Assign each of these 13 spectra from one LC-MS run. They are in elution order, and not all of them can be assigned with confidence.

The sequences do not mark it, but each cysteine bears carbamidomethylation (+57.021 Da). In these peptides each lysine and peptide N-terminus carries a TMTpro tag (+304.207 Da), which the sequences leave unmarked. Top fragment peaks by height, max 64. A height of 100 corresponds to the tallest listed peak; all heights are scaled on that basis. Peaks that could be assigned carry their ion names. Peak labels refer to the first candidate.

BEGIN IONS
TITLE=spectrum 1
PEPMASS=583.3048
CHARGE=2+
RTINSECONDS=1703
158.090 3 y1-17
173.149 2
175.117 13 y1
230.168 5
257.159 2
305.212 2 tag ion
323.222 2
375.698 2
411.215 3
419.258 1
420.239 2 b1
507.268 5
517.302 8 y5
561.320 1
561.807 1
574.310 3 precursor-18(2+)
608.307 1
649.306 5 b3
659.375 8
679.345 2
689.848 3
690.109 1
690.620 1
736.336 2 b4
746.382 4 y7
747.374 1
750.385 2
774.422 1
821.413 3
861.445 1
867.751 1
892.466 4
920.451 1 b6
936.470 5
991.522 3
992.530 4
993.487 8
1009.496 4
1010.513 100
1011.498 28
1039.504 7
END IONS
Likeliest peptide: DNDSLAAR (55%)
Apparently also in the isolation window: SDTAAAAVR (2+), giving b2 507.27, y7 659.38, b5 750.39, b7 892.47, b8 991.52

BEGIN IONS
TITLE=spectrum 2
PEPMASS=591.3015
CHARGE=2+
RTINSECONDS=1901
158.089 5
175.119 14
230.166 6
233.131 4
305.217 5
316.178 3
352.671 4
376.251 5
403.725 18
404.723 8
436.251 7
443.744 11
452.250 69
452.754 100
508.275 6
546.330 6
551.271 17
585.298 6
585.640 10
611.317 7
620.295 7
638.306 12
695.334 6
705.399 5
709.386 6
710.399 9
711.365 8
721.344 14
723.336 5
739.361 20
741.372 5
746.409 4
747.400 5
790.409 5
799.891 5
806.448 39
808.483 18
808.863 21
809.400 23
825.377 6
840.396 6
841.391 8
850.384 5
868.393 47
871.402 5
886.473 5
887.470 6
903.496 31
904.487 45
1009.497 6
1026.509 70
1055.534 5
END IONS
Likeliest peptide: no reliable match

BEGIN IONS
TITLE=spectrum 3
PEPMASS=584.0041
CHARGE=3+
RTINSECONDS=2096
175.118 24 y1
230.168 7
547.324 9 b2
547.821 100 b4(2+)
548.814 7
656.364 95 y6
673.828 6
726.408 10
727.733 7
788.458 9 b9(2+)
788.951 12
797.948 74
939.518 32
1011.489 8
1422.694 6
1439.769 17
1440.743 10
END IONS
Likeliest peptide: NQKDPGVLDR (60%)

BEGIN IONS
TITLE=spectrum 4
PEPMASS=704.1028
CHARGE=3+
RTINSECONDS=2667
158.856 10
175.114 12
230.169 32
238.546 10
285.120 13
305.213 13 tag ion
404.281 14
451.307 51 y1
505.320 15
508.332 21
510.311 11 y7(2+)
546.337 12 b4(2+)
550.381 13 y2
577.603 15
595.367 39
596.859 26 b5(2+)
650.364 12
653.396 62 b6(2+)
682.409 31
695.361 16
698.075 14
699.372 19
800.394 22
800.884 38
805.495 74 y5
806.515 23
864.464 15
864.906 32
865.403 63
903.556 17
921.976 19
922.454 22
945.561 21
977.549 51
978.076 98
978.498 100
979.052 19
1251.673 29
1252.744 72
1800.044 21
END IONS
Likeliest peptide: EKPQTLPSAVK (60%)

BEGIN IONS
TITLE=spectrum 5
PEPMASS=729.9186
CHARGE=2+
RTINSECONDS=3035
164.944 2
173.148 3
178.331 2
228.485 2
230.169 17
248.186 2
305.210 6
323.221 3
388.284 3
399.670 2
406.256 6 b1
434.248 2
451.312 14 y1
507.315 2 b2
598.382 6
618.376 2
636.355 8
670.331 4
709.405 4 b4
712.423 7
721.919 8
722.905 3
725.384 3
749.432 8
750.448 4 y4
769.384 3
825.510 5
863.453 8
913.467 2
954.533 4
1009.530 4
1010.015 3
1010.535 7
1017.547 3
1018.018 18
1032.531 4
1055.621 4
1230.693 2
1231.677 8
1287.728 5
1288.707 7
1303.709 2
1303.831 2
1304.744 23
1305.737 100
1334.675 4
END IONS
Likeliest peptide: TTTTMAPK (50%)

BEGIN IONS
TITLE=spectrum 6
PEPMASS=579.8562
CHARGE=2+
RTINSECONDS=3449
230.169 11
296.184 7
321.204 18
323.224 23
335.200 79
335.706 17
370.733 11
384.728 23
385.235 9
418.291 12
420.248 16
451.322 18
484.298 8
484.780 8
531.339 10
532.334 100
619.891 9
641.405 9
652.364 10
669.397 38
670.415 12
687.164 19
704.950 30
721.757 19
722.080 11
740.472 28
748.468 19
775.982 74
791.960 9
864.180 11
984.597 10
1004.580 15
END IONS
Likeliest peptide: not identified

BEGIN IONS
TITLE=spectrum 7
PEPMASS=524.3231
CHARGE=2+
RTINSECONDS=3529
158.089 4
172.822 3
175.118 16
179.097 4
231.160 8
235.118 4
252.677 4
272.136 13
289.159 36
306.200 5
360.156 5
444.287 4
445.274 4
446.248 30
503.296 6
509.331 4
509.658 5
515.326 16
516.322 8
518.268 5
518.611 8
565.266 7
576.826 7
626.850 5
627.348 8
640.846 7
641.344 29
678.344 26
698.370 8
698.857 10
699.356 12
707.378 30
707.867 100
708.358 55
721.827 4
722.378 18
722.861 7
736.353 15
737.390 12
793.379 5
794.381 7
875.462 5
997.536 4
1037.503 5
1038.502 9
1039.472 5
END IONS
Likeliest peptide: no peptide assigned

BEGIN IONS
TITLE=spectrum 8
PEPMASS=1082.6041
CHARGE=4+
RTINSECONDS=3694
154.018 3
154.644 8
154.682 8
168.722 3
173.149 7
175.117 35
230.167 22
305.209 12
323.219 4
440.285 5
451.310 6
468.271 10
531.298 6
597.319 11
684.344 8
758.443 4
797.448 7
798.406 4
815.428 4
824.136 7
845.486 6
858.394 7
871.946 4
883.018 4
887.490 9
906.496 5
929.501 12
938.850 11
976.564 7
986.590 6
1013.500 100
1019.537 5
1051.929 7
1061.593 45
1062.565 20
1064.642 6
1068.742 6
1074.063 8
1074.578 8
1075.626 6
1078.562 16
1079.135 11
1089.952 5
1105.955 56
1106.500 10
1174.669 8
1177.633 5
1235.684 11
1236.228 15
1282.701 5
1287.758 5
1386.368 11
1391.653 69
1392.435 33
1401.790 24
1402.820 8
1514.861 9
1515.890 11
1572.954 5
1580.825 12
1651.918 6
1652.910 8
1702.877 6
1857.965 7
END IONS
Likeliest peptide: unknown

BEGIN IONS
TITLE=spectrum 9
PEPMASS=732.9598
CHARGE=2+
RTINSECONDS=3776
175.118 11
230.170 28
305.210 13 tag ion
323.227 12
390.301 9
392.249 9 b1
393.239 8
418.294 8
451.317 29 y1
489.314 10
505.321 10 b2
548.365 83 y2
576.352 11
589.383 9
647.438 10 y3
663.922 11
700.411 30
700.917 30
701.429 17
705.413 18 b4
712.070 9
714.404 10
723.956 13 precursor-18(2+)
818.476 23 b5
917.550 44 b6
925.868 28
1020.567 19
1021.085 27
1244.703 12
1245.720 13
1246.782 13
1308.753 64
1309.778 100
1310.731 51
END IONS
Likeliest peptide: SIAELVPK (90%)
Modifications: only the fixed ones
Elemental formula: C55[13C]14H119N11[15N]4O18
Calculated monoisotopic mass: 1463.9209 Da
Mass error: -10.8 ppm
Intensity explained: 32%

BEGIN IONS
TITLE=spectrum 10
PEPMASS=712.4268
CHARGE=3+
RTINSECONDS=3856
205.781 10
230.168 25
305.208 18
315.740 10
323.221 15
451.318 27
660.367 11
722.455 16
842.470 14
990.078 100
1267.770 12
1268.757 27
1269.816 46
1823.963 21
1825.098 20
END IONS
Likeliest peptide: no reliable match

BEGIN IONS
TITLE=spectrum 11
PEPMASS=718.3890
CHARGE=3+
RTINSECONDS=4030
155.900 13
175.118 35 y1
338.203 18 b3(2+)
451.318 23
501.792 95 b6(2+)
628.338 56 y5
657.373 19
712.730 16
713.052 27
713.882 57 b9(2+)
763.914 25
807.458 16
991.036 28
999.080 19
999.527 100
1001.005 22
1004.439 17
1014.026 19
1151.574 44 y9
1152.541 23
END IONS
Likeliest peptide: VRDVLDFYNVPIQDR (90%)
Modifications: only the fixed ones
Elemental formula: C91[13C]7H154N24[15N]2O28
Calculated monoisotopic mass: 2152.1601 Da
Mass error: -6.9 ppm
Intensity explained: 46%

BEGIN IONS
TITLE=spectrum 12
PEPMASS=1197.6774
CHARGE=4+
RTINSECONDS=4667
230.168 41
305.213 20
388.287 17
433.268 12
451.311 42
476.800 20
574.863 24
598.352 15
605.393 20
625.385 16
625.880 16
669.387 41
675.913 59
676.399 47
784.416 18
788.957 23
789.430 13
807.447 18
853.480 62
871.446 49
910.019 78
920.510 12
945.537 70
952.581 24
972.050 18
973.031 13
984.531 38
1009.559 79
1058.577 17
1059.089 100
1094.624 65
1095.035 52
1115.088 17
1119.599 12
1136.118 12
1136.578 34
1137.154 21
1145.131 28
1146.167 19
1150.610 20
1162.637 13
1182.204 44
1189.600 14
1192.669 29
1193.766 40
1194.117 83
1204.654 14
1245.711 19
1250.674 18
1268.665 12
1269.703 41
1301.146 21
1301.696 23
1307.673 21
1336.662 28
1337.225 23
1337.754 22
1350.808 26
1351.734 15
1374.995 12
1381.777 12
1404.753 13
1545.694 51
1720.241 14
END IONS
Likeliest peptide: no reliable match

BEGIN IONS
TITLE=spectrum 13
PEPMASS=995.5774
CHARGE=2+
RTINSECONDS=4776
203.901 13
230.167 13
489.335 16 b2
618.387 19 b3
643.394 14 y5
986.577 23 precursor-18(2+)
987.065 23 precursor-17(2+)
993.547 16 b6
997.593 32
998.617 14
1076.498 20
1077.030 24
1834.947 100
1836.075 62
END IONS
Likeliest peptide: ALEFLDQLLLQNIR (90%)
Modifications: only the fixed ones
Elemental formula: C85[13C]7H153N21[15N]2O25
Calculated monoisotopic mass: 1989.1584 Da
Mass error: -9.1 ppm
Intensity explained: 29%

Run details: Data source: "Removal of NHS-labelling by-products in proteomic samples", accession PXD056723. Organisms in this study: Homo sapiens and Bos taurus. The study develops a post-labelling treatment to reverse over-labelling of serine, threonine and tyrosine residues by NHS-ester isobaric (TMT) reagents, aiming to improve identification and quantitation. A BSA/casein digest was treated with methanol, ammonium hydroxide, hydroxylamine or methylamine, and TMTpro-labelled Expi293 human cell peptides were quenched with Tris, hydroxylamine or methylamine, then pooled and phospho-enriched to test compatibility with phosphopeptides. Sample details: strain: Expi293; material: cell line tryptic peptides; treatment: Tris quench. Enzyme used for proteolysis: trypsin. These are HCD spectra acquired on Orbitrap Ascend.